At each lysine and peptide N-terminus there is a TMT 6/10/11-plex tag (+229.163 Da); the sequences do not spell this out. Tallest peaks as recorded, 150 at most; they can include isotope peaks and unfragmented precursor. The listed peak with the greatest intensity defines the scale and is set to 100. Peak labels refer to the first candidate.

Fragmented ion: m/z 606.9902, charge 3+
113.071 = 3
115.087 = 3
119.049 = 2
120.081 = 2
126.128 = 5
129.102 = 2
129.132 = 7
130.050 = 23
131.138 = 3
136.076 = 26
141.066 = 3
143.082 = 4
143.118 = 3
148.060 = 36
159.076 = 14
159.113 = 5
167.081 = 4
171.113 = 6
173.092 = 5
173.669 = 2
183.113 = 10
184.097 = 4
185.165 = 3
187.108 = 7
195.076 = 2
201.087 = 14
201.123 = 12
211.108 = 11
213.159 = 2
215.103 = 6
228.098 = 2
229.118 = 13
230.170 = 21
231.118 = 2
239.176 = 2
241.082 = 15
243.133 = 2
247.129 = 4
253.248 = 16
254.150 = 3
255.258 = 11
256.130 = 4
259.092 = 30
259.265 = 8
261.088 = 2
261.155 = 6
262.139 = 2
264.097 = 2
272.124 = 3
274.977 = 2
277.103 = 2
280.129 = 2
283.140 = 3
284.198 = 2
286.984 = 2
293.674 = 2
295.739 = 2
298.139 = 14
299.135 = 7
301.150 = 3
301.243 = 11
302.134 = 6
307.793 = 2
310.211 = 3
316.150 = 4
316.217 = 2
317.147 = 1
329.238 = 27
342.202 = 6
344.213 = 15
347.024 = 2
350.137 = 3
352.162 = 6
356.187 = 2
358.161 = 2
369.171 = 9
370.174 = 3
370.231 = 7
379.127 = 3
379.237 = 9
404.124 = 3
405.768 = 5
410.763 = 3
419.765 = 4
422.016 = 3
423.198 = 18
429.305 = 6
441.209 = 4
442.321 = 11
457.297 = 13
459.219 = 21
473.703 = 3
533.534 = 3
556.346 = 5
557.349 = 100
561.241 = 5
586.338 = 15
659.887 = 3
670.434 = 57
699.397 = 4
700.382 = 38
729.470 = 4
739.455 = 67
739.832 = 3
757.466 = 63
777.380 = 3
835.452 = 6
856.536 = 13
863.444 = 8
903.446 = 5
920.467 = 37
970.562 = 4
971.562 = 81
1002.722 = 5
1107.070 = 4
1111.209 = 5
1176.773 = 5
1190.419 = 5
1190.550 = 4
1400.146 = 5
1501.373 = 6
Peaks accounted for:
148.060 → y1+ +E
277.103 → y2+ +E
329.238 → b1+ +V
442.321 → b2+ +L
557.349 → b3+ +D
670.434 → b4+ +L
757.466 → b5+ +S
856.536 → b6+ +V
971.562 → b7+ +D
130.050 → y1-H2O+
259.092 → y2-H2O+
739.455 → b5-H2O+
301.243 → a1+
729.470 → a5+
115.087 → int(AA-CO)
141.066 → int(SA-H2O)
143.082 → int(AA)
159.076 → int(SA)
159.113 → int(SV-CO)
173.092 → int(AE-CO)
183.113 → int(LS-H2O)
187.108 → int(SV)
201.087 → int(AE)
201.123 → int(LS)
215.103 → int(VD)
229.118 → int(LD)
272.124 → int(AAE)
298.139 → int(DLS-H2O)
301.150 → int(AASA)
302.134 → int(SVD)
316.150 → int(DLS)
317.147 → int(SAAS)
342.202 → int(LDL)
230.170 → cleaved tag
126.128 → reporter
129.132 → reporter
131.138 → reporter
Hits:
1. VLDLSVDLSAASAAEE (confidence 99%)
Modified residues: only the fixed ones | Chemical formula: C75[13C]4H132N17[15N]O30 | Monoisotopic mass: 1817.9461 Da | Intensity explained: 58% | Backbone bonds with an ion: 9 of 15 | Neutral mass: 1817.949 Da | Stretches of unproven order: L8-A14

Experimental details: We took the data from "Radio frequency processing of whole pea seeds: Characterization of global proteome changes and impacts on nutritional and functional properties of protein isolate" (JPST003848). This sample is of Lathyrus oleraceus subsp. oleraceus origin. Protein isolate from pea seeds, TMT labelling, fractionation into 8 fractions per plex, LC-MS/MS on Q Exactive. Sample conditions: material: seed protein isolate. Cleavage enzyme: trypsin. Spectra were acquired on Q Exactive.